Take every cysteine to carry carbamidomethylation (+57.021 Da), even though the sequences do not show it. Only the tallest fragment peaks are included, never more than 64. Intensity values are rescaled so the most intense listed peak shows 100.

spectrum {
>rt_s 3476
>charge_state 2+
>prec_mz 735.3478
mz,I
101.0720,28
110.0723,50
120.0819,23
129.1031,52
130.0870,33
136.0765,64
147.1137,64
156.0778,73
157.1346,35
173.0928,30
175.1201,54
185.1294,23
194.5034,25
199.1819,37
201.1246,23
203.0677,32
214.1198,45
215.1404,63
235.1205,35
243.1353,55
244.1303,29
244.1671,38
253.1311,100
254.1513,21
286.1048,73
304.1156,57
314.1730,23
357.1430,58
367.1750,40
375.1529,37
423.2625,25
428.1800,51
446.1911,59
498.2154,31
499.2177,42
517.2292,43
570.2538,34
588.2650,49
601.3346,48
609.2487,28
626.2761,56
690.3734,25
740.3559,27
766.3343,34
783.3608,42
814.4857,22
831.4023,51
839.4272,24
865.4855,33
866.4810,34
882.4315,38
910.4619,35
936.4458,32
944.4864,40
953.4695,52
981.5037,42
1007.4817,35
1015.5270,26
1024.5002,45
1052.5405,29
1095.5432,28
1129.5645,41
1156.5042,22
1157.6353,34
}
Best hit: SDTAAAAVR(+0.98)QMNPH
How sure: confident, 99%
Modifications: citrullination on R9
Monoisotopic mass: 1468.6729 Da
Precursor mass error: +5.6 ppm
Matched intensity: 54%
Bond coverage: 12 of 13
Taxon: Homo sapiens
Order not shown by the fragments: S1-D2
Peaks accounted for:
101.07	Q immonium
110.07	H immonium
156.08	y1
173.09	internal-TA
203.07	b2
214.12	internal-AAA
235.12	y2-H2O
244.13	internal-TAA
253.13	y2
286.10	b3-H2O
304.12	b3
357.14	b4-H2O
367.18	y3
375.15	b4
428.18	b5-H2O
446.19	b5
498.22	y4
499.22	b6-H2O
517.23	b6
570.25	b7-H2O
588.27	b7
609.25	y5-NH3
626.28	y5
766.33	y6-NH3
783.36	y6
882.43	y7
936.45	y8-NH3
953.47	y8
1007.48	y9-NH3
1024.50	y9
1095.54	y10

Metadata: Sample organism: Homo sapiens. MS2 fragmentation method: HCD.